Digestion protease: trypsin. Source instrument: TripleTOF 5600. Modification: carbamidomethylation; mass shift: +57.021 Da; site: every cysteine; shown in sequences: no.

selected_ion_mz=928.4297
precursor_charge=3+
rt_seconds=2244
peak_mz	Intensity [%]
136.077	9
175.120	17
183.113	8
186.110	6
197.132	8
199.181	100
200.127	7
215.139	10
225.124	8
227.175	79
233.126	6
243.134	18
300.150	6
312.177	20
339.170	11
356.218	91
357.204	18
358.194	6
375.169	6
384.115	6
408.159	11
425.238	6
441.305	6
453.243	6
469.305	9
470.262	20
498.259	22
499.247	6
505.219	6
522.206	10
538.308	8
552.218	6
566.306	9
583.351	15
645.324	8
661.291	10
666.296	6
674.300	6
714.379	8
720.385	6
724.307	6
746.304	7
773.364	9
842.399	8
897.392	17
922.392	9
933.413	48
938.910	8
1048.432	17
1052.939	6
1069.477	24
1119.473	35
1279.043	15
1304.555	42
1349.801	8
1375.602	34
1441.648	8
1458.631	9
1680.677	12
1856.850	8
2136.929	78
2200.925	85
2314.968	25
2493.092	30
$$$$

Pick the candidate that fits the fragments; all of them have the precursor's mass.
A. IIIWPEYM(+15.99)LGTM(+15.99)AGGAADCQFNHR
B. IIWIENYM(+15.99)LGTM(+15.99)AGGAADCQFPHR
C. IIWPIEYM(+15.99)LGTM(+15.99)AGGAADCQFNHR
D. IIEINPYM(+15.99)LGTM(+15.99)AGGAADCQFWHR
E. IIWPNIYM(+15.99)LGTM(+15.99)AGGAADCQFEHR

Candidate D. How many b and y ions match? 4 for A, 4 for B, 4 for C, 18 for D and 4 for E.

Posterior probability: 99%
Fragment annotation:
136.077  immonium Y
175.120  y1
199.181  a2
215.139  internal-IE-CO
225.124  internal-IE-H2O
227.175  b2
243.134  internal-IE
312.177  y2
356.218  b3
375.169  internal-NPY
408.159  internal-PYM(+15.99)
441.305  a4
469.305  b4
470.262  internal-IEIN
498.259  y3
583.351  b5
645.324  y4
897.392  y16 2+
933.413  y6
1048.432  y7
1119.473  y8
1279.043  y22 2+
1304.555  y11
1375.602  y12
1458.631  y13-CH4SO
1680.677  y15
2136.929  y19-CH4SO
2200.925  y19
2314.968  y20
2493.092  y22-CH4SO